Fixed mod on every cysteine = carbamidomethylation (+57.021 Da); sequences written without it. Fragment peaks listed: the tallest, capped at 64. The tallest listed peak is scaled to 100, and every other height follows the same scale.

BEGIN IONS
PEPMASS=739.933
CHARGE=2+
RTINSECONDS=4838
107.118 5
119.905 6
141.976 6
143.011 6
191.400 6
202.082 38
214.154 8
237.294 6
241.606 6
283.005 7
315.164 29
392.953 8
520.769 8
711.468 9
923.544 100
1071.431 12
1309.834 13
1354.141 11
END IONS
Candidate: SNLQLPDIPQILK
Assignment confidence: fairly high, 90%
Mods: none; Elemental formula: C67H115N17O20; Monoisotopic mass: 1477.8504 Da; Share of listed intensity explained: 62%; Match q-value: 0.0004; From protein: CCHC-type domain-containing protein (GSPATT00001483001, A0CWW3); Organism: Paramecium tetraurelia; Order taken from the database: S1-N2, Q4-L5, P6-D7, I8-K13
Marked peaks: 202.082 b2, 315.164 b3, 711.468 y6, 923.544 y8

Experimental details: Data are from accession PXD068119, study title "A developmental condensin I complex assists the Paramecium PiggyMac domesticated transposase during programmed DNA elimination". Sample from Paramecium tetraurelia. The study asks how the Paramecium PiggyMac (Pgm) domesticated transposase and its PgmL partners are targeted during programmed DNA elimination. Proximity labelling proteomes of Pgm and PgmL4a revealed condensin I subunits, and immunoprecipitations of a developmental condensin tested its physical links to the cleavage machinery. enzyme=trypsin. The instrument was timsTOF Pro 2.